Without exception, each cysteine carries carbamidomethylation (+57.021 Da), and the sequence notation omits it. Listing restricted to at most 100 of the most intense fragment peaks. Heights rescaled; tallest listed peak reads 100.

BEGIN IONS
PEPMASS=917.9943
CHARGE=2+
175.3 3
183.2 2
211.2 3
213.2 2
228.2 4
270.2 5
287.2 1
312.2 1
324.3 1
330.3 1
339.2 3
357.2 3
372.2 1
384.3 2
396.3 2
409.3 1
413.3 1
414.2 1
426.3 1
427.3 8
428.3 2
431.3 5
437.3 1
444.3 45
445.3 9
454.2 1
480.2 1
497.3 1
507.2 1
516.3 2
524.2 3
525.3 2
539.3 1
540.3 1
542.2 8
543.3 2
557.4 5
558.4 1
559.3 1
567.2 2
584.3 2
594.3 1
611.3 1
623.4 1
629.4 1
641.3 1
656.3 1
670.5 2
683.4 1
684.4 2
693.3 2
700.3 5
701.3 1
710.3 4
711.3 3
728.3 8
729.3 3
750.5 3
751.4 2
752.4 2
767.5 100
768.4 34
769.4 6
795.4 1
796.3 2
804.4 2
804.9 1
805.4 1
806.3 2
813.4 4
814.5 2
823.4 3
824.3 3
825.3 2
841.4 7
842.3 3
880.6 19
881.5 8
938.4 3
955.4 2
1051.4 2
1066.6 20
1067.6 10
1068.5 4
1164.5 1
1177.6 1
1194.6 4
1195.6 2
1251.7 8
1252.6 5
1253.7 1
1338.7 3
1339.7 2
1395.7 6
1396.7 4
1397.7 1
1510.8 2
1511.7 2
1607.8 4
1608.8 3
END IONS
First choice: LNPDGSGQWIPLIPATR
Match confidence: confident
Chemical formula: C83H131N23O24
Error: +0.2 ppm
Bonds covered: 11 of 16
Residues the ladder does not order: L1-N2, P3-D4, P11-L12, P14-T16
Marked peaks:
y7	767.5
y4	444.3
y7 M+1	768.4
y9	1066.6
y8	880.6
y9 M+1	1067.6
y4 M+1	445.3
y11	1251.7
y4-NH3	427.3
y8 M+1	881.5
y13	1395.7
y11 M+1	1252.6
y5	557.4
y10	1194.6
b2	228.2
y13 M+1	1396.7
y15	1607.8
y12	1338.7
b9-NH3	938.4
y1	175.3
b2-NH3	211.2
y15 M+1	1608.8
y7-NH3	750.5
b9	955.4
b10-NH3	1051.4
y12 M+1	1339.7
y10 M+1	1195.6
y4-NH3 M+1	428.3
y5 M+1	558.4

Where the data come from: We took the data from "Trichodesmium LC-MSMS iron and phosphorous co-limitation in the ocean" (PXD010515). The sample comes from Trichodesmium erythraeum IMS101. Recorded for this sample: strain: IMS101. Digestion protease: trypsin. The instrument in this experiment was Orbitrap Fusion. Fragment m/z values are accurate only to about 0.5.